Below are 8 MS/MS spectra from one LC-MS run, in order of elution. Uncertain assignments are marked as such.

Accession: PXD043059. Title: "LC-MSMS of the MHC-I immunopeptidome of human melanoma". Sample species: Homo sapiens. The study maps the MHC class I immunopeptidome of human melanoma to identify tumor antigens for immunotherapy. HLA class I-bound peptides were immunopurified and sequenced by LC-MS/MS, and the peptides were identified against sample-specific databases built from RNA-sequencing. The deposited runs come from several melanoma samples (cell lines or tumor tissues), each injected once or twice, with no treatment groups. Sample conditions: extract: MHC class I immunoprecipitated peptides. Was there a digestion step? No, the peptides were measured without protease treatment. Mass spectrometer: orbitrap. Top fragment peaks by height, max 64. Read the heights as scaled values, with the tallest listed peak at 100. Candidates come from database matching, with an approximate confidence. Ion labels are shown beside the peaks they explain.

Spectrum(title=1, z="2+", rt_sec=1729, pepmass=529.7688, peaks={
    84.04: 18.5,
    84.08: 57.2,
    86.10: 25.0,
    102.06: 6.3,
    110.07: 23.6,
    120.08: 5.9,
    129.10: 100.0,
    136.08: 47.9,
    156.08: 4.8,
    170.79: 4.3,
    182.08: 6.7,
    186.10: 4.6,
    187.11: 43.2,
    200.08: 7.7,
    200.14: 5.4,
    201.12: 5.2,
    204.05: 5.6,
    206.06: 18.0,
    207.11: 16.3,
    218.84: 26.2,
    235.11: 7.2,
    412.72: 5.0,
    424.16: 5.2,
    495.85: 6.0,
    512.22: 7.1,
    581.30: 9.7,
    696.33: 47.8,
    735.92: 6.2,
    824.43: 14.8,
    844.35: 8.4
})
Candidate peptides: none found

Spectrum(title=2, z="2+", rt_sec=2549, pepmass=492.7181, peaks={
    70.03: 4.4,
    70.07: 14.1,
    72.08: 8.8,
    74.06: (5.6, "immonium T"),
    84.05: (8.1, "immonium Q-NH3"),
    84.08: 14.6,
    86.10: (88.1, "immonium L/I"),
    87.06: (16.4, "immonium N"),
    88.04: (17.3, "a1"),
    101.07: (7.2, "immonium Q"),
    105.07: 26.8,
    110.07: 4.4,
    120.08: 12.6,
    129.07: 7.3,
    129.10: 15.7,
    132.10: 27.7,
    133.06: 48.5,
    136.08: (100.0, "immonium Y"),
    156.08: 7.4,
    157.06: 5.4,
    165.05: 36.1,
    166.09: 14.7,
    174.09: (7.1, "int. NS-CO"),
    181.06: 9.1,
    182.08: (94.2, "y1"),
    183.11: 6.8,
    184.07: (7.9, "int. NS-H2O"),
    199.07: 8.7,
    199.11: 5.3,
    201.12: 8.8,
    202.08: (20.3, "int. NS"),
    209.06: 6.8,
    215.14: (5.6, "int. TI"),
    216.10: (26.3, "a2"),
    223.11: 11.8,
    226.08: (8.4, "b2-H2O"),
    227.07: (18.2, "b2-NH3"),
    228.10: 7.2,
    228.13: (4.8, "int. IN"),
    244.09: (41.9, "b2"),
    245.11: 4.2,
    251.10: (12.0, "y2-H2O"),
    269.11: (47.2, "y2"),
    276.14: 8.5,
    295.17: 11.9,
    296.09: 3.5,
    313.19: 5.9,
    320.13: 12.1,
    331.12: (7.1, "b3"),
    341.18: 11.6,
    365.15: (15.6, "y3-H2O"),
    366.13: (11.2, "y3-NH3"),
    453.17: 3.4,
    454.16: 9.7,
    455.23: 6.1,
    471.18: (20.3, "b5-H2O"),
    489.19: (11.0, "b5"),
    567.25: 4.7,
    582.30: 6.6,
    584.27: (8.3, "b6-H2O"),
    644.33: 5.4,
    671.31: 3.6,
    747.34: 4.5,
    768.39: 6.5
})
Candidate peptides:
1) DQSGTINSY	0.90
Molecular formula: C40H61N11O18
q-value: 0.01

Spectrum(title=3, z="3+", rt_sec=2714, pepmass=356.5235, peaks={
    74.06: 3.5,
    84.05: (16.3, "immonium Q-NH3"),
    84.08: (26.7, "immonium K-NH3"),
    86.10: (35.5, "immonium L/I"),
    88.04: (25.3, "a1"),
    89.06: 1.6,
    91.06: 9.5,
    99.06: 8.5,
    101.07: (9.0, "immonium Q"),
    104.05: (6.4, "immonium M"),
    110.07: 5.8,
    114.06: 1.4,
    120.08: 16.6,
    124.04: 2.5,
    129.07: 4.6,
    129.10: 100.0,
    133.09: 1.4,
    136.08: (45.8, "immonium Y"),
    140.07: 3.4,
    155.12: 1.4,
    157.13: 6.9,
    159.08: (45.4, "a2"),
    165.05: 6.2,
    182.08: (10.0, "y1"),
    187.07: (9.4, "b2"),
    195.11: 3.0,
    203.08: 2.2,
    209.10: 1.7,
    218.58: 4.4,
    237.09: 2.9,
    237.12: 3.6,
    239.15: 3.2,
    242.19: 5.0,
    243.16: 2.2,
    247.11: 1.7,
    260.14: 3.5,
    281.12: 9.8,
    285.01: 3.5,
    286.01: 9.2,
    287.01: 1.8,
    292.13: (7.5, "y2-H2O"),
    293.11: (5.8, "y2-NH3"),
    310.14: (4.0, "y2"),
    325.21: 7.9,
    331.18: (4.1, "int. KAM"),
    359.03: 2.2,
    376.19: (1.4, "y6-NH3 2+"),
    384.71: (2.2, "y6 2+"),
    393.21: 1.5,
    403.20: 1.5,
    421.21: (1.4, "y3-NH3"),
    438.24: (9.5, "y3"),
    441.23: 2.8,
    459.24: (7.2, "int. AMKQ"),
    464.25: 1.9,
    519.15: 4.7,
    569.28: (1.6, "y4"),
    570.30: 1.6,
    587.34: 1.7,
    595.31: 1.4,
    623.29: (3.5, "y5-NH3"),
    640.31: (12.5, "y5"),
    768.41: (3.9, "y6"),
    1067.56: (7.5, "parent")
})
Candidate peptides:
1) DALKAMKQY	0.99
Molecular formula: C47H78N12O14S
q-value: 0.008

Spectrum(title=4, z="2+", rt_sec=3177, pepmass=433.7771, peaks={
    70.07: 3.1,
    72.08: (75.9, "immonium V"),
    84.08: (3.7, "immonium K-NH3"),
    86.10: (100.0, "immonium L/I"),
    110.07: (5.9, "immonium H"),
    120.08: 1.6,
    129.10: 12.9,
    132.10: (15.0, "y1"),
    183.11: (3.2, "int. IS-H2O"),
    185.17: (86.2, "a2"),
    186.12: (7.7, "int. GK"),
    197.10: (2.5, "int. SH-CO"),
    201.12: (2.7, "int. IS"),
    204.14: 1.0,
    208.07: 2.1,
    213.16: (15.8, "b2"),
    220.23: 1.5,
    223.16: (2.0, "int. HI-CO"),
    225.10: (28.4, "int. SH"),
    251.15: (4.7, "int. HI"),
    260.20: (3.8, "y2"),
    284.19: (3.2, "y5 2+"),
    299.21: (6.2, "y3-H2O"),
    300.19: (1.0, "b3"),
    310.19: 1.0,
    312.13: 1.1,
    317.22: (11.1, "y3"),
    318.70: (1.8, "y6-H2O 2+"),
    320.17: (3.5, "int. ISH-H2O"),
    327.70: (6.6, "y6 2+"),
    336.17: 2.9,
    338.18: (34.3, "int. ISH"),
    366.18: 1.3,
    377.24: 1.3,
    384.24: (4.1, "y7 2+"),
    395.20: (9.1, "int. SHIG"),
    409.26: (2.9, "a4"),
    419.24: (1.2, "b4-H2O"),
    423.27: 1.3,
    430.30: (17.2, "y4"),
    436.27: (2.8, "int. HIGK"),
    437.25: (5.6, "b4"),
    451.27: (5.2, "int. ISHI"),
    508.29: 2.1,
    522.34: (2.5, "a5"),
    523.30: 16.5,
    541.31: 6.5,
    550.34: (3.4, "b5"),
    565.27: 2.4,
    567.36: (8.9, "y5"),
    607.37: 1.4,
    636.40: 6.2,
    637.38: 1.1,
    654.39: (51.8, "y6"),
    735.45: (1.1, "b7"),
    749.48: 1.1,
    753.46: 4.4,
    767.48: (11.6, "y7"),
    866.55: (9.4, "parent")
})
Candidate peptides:
1) VISHIGKL	0.98
Molecular formula: C40H71N11O10
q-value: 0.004

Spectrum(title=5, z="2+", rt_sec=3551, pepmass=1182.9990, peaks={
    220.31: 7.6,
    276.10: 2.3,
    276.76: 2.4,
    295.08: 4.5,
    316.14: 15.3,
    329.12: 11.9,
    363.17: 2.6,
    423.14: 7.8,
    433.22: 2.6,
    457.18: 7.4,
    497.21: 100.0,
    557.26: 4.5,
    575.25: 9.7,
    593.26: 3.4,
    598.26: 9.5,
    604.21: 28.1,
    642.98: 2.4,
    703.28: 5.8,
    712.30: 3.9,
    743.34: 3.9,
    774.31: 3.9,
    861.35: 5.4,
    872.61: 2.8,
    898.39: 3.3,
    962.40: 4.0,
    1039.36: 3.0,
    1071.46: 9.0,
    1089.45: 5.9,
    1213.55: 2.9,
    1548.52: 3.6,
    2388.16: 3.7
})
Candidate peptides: no confident match

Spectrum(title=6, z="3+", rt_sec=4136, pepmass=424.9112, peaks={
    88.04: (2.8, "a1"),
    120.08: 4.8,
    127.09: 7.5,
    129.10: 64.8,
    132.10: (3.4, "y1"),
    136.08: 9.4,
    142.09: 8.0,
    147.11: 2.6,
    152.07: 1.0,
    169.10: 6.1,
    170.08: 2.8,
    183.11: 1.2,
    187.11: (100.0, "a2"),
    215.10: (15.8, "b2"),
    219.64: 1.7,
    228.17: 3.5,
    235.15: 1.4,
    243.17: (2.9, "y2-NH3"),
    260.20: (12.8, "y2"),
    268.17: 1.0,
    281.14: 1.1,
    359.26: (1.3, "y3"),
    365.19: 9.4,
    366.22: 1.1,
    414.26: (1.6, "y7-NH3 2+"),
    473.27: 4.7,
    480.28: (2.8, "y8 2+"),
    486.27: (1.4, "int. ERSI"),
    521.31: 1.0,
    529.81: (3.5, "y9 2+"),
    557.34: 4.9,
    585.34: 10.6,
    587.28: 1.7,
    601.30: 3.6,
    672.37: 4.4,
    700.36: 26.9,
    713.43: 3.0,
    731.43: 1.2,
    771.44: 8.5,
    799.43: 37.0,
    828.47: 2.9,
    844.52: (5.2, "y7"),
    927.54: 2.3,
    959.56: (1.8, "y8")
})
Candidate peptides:
1) DVVDERSIVKL	0.95
Molecular formula: C55H97N15O19
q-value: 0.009

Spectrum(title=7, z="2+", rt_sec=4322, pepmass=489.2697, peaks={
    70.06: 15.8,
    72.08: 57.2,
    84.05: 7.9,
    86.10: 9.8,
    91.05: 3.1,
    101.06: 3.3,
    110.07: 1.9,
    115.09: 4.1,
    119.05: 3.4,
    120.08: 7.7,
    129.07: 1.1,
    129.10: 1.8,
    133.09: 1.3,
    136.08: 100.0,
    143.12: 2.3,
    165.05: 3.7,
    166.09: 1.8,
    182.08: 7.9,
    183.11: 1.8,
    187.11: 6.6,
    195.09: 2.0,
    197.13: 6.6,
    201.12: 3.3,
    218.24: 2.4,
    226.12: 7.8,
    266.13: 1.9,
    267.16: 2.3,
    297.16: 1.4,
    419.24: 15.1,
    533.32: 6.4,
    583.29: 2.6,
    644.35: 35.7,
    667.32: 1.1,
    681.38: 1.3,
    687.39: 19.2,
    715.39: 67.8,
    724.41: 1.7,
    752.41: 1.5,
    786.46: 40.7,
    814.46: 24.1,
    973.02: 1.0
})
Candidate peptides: not identified

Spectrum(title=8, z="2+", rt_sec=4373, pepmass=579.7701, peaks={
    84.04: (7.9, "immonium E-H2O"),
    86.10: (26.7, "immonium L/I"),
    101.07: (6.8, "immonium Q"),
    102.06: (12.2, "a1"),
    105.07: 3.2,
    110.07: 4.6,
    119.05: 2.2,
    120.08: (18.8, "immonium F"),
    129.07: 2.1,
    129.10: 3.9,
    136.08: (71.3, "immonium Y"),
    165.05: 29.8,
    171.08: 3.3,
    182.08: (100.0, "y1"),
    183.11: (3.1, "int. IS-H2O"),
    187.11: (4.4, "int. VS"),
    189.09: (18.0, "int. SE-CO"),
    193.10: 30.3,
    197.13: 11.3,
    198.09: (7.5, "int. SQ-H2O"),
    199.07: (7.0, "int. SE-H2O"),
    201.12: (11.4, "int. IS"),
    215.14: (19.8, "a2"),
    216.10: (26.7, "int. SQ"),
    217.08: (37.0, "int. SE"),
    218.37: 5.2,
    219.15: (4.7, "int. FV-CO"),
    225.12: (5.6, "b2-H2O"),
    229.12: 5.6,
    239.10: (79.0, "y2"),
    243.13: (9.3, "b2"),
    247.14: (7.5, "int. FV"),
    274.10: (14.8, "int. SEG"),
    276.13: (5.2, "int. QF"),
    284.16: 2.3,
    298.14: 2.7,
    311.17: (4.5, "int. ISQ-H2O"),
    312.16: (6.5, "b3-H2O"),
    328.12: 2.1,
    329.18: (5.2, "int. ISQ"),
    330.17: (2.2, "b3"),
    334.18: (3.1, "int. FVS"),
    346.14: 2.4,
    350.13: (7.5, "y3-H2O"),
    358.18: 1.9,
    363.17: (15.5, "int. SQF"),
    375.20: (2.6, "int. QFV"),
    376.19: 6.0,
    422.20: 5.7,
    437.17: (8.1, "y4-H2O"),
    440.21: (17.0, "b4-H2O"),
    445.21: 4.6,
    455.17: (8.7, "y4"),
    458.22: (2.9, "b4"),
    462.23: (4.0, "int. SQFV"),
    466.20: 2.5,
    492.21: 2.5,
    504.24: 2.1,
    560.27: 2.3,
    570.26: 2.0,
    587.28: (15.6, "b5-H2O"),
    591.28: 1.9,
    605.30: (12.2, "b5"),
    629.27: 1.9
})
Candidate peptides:
1) EISQFVSEGY	0.98
Molecular formula: C52H75N11O19
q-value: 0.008